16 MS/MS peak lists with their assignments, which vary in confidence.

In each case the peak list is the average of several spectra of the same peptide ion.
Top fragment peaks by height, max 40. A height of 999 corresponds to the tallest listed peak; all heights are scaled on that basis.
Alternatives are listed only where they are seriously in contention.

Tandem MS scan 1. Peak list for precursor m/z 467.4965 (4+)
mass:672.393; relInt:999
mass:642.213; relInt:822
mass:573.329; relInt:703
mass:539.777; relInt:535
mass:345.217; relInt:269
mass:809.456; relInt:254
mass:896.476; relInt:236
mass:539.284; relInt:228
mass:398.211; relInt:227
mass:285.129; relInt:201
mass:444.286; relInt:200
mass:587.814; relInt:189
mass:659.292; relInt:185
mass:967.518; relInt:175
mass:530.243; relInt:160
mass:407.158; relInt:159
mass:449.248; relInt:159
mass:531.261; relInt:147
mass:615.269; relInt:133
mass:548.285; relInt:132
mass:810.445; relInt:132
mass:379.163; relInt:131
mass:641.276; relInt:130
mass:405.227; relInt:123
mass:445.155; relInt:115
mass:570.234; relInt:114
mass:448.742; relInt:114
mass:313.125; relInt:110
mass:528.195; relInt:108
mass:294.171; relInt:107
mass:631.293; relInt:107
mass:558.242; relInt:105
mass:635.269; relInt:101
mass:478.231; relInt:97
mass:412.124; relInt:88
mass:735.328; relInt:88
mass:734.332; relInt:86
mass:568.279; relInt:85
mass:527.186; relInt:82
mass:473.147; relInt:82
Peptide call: LFHC[+57.0215]TIQASHVEVGIR (0.99)
Chemical formula: C82H131N25O23S
Theoretical neutral mass: 1865.9570 Da
Bonds covered: 11 of 15
Matched peaks:
- y6, 672.393
- y5, 573.329
- y10-NH3^2+, 539.777
- y3, 345.217
- y7, 809.456
- y8, 896.476
- y10-H2O^2+, 539.284
- b3, 398.211
- internal-FH, 285.129
- y4, 444.286
- b5, 659.292
- y9, 967.518
- a4, 530.243
- y10^2+, 548.285
- b5-H2O, 641.276
- y7^2+, 405.227
- internal-FHC[+57.0215], 445.155
- y8^2+, 448.742
- a5, 631.293
- b4, 558.242

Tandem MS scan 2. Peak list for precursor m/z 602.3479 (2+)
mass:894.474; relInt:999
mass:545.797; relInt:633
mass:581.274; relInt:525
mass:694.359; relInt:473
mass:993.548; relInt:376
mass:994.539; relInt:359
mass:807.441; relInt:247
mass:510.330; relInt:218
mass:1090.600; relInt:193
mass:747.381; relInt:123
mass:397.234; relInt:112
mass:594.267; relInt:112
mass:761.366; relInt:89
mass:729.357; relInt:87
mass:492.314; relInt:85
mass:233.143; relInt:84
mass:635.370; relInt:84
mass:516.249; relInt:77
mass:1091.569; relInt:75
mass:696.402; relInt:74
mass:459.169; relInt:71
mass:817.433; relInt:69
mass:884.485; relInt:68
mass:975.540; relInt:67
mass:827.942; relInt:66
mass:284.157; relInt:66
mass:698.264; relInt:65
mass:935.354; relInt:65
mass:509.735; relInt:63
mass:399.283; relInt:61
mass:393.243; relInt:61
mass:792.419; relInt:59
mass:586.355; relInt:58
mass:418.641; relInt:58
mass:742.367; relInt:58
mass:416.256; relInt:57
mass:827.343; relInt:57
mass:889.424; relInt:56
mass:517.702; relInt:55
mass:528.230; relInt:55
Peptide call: IPVSIIWYGR (0.99)
Chemical formula: C59H90N14O13
Theoretical neutral mass: 1202.6812 Da
Bonds covered: 6 of 9
Matched peaks:
- y7, 894.474
- y9^2+, 545.797
- y4, 581.274
- y5, 694.359
- y8, 993.548
- y8 13C, 994.539
- y6, 807.441
- b5, 510.330
- y9, 1090.600
- b4, 397.234
- b5-H2O, 492.314
- internal-PVSIIW, 696.402
- y8-H2O, 975.540
- internal-PVS, 284.157

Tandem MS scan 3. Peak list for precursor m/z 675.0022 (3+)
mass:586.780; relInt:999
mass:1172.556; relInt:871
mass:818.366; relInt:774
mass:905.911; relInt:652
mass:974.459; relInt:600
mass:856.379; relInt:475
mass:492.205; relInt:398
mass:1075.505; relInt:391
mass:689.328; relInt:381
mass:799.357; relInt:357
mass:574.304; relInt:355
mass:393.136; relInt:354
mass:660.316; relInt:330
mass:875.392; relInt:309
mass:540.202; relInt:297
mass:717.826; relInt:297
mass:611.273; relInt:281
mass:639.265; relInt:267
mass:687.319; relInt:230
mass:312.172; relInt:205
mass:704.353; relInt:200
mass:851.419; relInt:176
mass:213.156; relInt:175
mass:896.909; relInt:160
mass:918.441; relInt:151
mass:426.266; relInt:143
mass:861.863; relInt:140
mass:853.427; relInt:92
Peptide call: IVVNYDFPTGVEDYVHR (0.99)
Chemical formula: C93H135N23O28
Theoretical neutral mass: 2021.9847 Da
Bonds covered: 12 of 16
Matched peaks:
- y10^2+, 586.780
- y10, 1172.556
- y6, 818.366
- y15^2+, 905.911
- y8, 974.459
- y14^2+, 856.379
- internal-VNYD, 492.205
- y9, 1075.505
- y5, 689.328
- y13^2+, 799.357
- y4, 574.304
- internal-NYD, 393.136
- y11^2+, 660.316
- internal-NYDF, 540.202
- y12^2+, 717.826
- b6-NH3, 687.319
- y2, 312.172
- b6, 704.353
- b7, 851.419
- b2, 213.156
- y15-H2O^2+, 896.909
- b4, 426.266

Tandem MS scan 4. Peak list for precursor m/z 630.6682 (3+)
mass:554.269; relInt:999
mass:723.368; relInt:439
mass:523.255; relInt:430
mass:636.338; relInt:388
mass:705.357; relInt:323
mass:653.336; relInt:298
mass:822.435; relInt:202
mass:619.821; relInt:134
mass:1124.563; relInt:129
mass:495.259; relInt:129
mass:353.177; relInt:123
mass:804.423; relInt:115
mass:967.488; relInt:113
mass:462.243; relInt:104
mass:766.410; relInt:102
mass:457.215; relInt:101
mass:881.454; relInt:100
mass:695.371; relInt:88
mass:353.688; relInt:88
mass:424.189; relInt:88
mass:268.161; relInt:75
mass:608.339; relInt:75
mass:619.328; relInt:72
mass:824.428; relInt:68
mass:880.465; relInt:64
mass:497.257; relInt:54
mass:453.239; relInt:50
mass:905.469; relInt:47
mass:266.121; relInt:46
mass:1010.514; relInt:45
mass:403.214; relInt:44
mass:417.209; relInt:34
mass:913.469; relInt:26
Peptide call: HGATGVISVTSNLVPGLMH (0.99)
Chemical formula: C82H136N24O25S
Theoretical neutral mass: 1888.9829 Da
Bonds covered: 12 of 18
Matched peaks:
- y5, 554.269
- b8, 723.368
- b6, 523.255
- b7, 636.338
- b8-H2O, 705.357
- y6, 653.336
- b9, 822.435
- b12, 1124.563
- a6, 495.259
- b9-H2O, 804.423
- y9, 967.488
- b10^2+, 462.243
- y7, 766.410
- y4, 457.215
- a8, 695.371
- b5, 424.189
- internal-PGL, 268.161
- a7, 608.339
- b13^2+, 619.328
- y8, 880.465
- b10-H2O^2+, 453.239
- b10-H2O, 905.469
- b3, 266.121
- b11, 1010.514

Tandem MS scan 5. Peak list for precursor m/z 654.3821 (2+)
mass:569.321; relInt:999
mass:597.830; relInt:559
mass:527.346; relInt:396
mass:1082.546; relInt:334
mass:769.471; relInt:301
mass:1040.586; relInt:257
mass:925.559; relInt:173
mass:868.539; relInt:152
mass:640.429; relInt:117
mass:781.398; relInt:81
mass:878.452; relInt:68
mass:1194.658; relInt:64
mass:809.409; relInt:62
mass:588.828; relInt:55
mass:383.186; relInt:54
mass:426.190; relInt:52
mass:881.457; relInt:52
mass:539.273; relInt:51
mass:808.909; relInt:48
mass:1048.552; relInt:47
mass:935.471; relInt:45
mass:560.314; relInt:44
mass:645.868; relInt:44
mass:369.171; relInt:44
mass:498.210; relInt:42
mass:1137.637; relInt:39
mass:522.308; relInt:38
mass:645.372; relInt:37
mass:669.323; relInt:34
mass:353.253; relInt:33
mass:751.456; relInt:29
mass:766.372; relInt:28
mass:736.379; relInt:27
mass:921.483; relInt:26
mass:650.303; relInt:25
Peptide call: IGPN[+0.9840]GVEIPGLIK (0.99)
Chemical formula: C60H102N14O18
Theoretical neutral mass: 1306.7497 Da
Bonds covered: 11 of 12
Matched peaks:
- y11^2+, 569.321
- y12^2+, 597.830
- y5, 527.346
- y7, 769.471
- y10, 1040.586
- y9, 925.559
- y8, 868.539
- y6, 640.429
- b8, 781.398
- b9, 878.452
- y12, 1194.658
- y12-H2O^2+, 588.828
- b4, 383.186
- b6, 539.273
- b11, 1048.552
- b10, 935.471
- y11-H2O^2+, 560.314
- prec-H2O^2+ 13C, 645.868
- internal-PN[+0.9840]GV, 369.171
- internal-PN[+0.9840]GVE, 498.210
- y11, 1137.637
- prec-H2O^2+, 645.372
- y7-H2O, 751.456
- b7-H2O, 650.303

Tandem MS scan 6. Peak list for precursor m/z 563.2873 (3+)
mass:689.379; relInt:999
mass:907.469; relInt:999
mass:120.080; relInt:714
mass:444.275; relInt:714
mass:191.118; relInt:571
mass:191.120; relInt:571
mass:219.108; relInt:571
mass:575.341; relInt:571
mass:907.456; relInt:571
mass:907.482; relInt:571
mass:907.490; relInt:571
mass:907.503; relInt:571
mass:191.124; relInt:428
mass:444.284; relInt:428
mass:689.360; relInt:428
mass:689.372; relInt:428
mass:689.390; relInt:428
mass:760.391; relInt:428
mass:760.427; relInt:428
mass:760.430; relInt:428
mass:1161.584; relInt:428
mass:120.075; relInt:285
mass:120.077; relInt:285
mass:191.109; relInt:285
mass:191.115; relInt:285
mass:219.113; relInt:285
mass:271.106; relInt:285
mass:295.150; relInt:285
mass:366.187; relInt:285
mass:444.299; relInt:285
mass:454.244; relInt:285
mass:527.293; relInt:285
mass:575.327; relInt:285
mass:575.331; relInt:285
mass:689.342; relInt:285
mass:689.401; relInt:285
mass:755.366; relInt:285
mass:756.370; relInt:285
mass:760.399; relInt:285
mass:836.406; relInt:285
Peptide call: IAGADVPMPYAANLER (0.60)
Matched peaks:
- y10, 1161.584
- b6, 527.293
- b8, 755.366
- y7, 836.406

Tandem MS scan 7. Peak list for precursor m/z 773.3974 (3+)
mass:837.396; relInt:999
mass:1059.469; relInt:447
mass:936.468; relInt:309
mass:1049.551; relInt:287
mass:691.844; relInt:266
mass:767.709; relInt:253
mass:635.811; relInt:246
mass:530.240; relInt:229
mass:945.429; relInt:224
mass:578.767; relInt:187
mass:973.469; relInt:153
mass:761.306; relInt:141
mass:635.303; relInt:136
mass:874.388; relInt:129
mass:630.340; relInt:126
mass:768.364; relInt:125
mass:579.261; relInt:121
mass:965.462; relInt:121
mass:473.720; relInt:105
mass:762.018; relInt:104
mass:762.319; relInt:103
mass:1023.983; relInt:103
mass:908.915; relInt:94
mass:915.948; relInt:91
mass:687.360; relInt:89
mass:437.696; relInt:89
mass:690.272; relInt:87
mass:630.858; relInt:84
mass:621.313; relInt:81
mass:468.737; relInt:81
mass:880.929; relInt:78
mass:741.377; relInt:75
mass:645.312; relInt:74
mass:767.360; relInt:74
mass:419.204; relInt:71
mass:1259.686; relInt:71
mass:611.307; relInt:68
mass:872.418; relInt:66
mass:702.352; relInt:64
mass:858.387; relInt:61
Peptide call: HSTGYSGALANPLIVPEYSVSR (0.90)
Chemical formula: C103H160N28O33
Theoretical neutral mass: 2317.1703 Da
Bonds covered: 10 of 21
Matched peaks:
- y7, 837.396
- b11, 1059.469
- y8, 936.468
- y9, 1049.551
- b14^2+, 691.844
- prec-NH3^3+, 767.709
- b11^2+, 530.240
- b10, 945.429
- b12^2+, 578.767
- b8, 761.306
- b13^2+, 635.303
- b9, 874.388
- y11^2+, 630.340
- b12^2+ 13C, 579.261
- b8 13C, 762.319
- y12^2+, 687.360
- b9^2+, 437.696
- b7, 690.272
- y8^2+, 468.737
- b15^2+, 741.377
- y7^2+, 419.204
- y11, 1259.686
- y5, 611.307

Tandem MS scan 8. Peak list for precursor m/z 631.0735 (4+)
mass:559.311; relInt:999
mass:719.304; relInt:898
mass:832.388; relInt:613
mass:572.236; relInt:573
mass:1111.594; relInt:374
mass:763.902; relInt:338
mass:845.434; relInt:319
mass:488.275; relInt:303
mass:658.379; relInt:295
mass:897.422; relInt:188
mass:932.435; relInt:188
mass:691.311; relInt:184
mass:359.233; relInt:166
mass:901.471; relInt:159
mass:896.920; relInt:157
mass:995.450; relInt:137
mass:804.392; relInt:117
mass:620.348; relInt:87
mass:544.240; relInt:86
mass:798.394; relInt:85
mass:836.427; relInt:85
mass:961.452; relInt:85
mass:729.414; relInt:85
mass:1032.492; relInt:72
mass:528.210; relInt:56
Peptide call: HFDTAFLYGTEKPLGDAVAEALR (0.99)
Chemical formula: C115H173N29O35
Theoretical neutral mass: 2520.2649 Da
Bonds covered: 12 of 22
Matched peaks:
- y5, 559.311
- b6, 719.304
- b7, 832.388
- b5, 572.236
- y11, 1111.594
- y15^2+, 763.902
- y16^2+, 845.434
- y4, 488.275
- y6, 658.379
- b16^2+ 13C, 897.422
- b17^2+, 932.435
- a6, 691.311
- y3, 359.233
- y9, 901.471
- b16^2+, 896.920
- b8, 995.450
- a7, 804.392
- y12^2+, 620.348
- a5, 544.240
- y16-H2O^2+, 836.427
- y7, 729.414

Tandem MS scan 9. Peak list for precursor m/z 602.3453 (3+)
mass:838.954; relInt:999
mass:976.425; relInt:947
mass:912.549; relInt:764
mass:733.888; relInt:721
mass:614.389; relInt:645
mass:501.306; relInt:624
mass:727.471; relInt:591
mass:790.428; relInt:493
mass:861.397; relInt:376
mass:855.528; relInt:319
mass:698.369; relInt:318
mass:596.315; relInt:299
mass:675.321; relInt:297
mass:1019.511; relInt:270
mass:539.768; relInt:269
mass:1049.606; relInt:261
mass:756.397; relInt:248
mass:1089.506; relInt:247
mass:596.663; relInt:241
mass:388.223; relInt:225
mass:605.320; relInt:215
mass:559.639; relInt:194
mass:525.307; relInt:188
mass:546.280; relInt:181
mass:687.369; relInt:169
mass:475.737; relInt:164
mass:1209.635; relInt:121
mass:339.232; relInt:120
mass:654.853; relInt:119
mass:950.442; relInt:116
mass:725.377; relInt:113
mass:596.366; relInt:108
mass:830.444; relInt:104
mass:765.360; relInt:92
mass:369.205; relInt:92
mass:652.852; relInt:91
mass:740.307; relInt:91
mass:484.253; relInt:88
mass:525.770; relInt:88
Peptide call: KPIASVC[+57.0215]HGQLILAAAR (0.99)
Chemical formula: C79H137N25O21S
Theoretical neutral mass: 1804.0142 Da
Bonds covered: 13 of 16
Matched peaks:
- y16^2+, 838.954
- y9, 912.549
- y14^2+, 733.888
- y6, 614.389
- y5, 501.306
- y7, 727.471
- y15^2+, 790.428
- y8, 855.528
- y13^2+, 698.369
- b11^2+, 596.315
- b10^2+, 539.768
- y10, 1049.606
- b7, 756.397
- prec-NH3^3+, 596.663
- y4, 388.223
- y11^2+, 605.320
- y16^3+, 559.639
- y10^2+, 525.307
- b9^2+, 475.737
- y11, 1209.635
- b3, 339.232
- y12^2+, 654.853
- y14-NH3^2+, 725.377
- b6, 596.366
- y16-NH3^2+, 830.444
- internal-PIAS, 369.205
- b12^2+, 652.852

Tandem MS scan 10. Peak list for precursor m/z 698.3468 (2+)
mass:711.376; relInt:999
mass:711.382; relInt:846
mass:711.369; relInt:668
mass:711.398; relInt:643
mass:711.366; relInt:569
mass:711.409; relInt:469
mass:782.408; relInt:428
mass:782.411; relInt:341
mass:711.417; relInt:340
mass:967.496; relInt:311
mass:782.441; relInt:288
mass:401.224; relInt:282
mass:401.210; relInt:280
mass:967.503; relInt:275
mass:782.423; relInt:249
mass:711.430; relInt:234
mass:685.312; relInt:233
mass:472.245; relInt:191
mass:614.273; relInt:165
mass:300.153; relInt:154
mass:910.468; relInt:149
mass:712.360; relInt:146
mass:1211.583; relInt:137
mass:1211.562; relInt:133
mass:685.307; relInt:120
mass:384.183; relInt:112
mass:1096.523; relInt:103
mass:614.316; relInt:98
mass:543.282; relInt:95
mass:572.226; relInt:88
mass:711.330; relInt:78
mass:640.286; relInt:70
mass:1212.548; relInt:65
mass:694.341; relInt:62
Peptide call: LADEGQAPAAAPER (0.99)
Chemical formula: C58H94N18O22
Theoretical neutral mass: 1394.6790 Da
Bonds covered: 10 of 13
Matched peaks:
- y7, 711.376
- y8, 782.411
- y10, 967.496
- y3, 401.210
- b7, 685.312
- y4, 472.245
- b6, 614.273
- b3, 300.153
- y9, 910.468
- y12, 1211.562
- y3-NH3, 384.183
- y11, 1096.523
- y6, 614.316
- y5, 543.282
- y12 13C, 1212.548
- y7-NH3, 694.341

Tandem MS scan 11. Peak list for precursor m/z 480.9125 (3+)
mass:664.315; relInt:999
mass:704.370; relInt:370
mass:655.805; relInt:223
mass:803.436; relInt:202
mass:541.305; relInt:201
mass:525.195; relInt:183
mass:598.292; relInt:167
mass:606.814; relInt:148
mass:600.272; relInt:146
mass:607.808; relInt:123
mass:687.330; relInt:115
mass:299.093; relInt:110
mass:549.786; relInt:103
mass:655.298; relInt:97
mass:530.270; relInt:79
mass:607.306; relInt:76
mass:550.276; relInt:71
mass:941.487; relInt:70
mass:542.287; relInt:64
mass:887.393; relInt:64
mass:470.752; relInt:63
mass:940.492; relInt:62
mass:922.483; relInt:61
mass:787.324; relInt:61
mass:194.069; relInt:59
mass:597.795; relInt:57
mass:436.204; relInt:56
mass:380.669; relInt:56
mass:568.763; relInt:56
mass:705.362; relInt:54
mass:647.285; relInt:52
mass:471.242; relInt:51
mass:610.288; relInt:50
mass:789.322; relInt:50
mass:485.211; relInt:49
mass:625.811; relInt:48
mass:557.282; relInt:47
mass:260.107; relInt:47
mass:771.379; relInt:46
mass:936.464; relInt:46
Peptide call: IDNSAHVYVASHK (0.99)
Chemical formula: C63H97N19O20
Theoretical neutral mass: 1439.7157 Da
Bonds covered: 7 of 12
Matched peaks:
- y12^2+, 664.315
- y6, 704.370
- y12-NH3^2+, 655.805
- y7, 803.436
- y5, 541.305
- y11-NH3^2+, 598.292
- y11^2+, 606.814
- y10^2+, 549.786
- y11^2+ 13C, 607.306
- y8 13C, 941.487
- y8^2+, 470.752
- y8, 940.492
- y8-H2O, 922.483
- y11-H2O^2+, 597.795
- y6 13C, 705.362

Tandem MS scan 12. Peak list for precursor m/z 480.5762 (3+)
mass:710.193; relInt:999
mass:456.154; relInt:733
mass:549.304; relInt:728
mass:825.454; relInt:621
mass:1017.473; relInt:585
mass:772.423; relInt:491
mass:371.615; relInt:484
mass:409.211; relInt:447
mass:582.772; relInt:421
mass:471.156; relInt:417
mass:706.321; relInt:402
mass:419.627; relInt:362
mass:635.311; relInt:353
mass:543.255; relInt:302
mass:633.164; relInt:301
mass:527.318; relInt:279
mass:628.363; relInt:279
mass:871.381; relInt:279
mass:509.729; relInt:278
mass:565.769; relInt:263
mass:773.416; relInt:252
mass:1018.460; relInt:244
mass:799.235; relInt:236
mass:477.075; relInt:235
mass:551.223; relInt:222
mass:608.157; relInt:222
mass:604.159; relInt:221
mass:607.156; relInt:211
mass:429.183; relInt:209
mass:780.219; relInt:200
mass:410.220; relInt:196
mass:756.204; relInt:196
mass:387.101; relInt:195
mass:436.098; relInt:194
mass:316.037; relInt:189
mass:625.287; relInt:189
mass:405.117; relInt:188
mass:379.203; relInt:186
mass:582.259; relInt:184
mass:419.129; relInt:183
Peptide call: KFFPDVYHQMK (0.99)
Chemical formula: C69H98N16O16S
Theoretical neutral mass: 1438.7067 Da
Bonds covered: 5 of 10
Matched peaks:
- y8, 1017.473
- y9^2+, 582.772
- y5, 706.321
- b5, 635.311
- y4, 543.255
- y8 13C, 1018.460

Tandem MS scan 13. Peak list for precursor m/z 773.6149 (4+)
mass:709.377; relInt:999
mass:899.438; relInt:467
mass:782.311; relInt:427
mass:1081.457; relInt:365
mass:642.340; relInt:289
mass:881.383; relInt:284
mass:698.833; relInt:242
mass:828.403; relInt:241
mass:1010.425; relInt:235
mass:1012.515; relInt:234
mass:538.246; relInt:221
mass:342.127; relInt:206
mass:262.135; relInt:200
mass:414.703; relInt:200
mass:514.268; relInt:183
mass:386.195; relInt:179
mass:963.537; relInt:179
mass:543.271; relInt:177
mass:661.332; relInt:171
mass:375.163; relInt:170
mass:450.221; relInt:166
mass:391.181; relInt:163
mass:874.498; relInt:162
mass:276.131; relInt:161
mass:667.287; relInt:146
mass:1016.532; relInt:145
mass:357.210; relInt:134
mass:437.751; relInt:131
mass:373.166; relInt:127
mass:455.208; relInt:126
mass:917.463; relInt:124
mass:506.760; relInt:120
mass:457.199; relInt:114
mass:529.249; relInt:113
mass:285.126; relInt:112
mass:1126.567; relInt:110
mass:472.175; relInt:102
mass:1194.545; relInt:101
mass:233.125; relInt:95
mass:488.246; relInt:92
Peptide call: KIDDAVEGAINWLDNN[+0.9840]QLAEVDEFEDK (0.40); or KIDDAVEGAINWLDN[+0.9840]NQLAEVDEFEDK (0.40); or KIDDAVEGAINWLDNNQ[+0.9840]LAEVDEFEDK (0.15)
Matched peaks, assuming the first:
- b9, 899.438
- y6, 782.311
- y9, 1081.457
- b6, 642.340
- y7, 881.383
- b8, 828.403
- y8, 1010.425
- b10, 1012.515
- y4, 538.246
- y2, 262.135
- b8^2+, 414.703
- b7^2+, 386.195
- b5, 543.271
- b9^2+, 450.221
- y3, 391.181
- y5, 667.287
- b3, 357.210
- y3-H2O, 373.166
- b4-NH3, 455.208
- b10^2+, 506.760
- b11, 1126.567
- y10, 1194.545

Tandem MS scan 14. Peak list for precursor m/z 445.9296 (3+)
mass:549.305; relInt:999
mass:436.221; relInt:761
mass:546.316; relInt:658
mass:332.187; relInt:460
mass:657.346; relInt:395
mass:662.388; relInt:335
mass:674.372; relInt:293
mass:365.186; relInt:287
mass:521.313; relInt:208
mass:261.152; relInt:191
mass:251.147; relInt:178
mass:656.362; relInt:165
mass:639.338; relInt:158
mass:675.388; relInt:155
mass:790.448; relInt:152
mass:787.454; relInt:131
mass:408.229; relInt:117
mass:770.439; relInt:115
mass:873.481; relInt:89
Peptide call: IHNAILQTIAGGK (0.99)
Chemical formula: C59H102N18O17
Theoretical neutral mass: 1334.7670 Da
Bonds covered: 8 of 12
Matched peaks:
- b5, 549.305
- b4, 436.221
- y6, 546.316
- y4, 332.187
- y7-NH3, 657.346
- b6, 662.388
- y7, 674.372
- b3, 365.186
- a5, 521.313
- y3, 261.152
- b2, 251.147
- y7-H2O, 656.362
- b7, 790.448
- y8, 787.454
- a4, 408.229
- y8-NH3, 770.439
- b8-H2O, 873.481

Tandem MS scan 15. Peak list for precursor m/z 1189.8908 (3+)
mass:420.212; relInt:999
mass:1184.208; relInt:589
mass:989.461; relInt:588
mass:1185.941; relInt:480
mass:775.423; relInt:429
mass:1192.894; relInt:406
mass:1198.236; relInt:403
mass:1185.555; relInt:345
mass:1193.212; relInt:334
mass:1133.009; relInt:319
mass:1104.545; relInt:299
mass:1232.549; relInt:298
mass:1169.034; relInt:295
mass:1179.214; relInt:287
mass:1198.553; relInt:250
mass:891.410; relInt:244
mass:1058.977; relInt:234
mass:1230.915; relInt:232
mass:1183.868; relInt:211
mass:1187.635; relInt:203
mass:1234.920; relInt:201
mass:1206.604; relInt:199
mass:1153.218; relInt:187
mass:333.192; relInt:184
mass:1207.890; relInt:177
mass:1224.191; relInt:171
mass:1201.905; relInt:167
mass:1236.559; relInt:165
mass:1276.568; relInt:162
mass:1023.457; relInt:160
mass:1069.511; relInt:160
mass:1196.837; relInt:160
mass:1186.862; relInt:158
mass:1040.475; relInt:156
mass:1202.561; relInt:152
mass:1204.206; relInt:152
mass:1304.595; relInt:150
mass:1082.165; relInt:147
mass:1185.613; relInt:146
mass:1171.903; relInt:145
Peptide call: IELFDTGNDQVAEGTPVQMASEMSNQELISTGR (0.90)
Chemical formula: C148H239N41O57S2
Theoretical neutral mass: 3566.6505 Da
Bonds covered: 8 of 32
Matched peaks:
- y4, 420.212
- prec-NH3^3+, 1184.208
- y18^2+, 989.461
- y7, 775.423
- y21^2+, 1133.009
- y10, 1104.545
- b11, 1232.549
- y16^2+, 891.410
- prec-H2O^3+, 1183.868
- y3, 333.192

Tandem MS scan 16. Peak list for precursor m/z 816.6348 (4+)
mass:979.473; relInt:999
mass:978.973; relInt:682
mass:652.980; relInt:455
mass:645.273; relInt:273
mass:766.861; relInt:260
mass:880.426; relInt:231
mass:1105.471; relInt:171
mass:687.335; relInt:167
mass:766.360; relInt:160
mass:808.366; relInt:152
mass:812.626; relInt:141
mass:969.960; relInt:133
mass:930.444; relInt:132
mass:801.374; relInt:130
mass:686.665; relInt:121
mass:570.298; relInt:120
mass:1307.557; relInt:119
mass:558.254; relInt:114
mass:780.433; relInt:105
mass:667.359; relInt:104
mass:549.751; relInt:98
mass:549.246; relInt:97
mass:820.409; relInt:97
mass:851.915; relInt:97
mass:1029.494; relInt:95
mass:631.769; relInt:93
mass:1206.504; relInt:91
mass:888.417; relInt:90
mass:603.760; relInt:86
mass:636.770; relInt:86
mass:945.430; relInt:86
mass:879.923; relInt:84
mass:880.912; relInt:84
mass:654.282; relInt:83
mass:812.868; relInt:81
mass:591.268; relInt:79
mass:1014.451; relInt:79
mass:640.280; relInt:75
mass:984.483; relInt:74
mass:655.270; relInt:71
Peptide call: KPQQGDFSGC[+57.0215]TTPTGGLDGGYPFDLHQLGGR (0.90)
Chemical formula: C141H211N41O47S
Theoretical neutral mass: 3262.5102 Da
Bonds covered: 12 of 30
Matched peaks:
- y19^2+ 13C, 979.473
- y19^2+, 978.973
- y19^3+, 652.980
- b12-H2O^2+, 645.273
- y14^2+ 13C, 766.861
- b10, 1105.471
- y14^2+, 766.360
- y19-H2O^2+, 969.960
- y18^2+, 930.444
- b7, 801.374
- y20^3+, 686.665
- y10^2+, 570.298
- b12, 1307.557
- y7, 780.433
- y6, 667.359
- y20^2+, 1029.494
- b11, 1206.504
- b8, 888.417
- b11^2+, 603.760
- b9, 945.430
- y17^2+, 879.923
- b12^2+, 654.282

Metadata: The biological source of the sample is Zea mays. Peptide fragmentation: CID.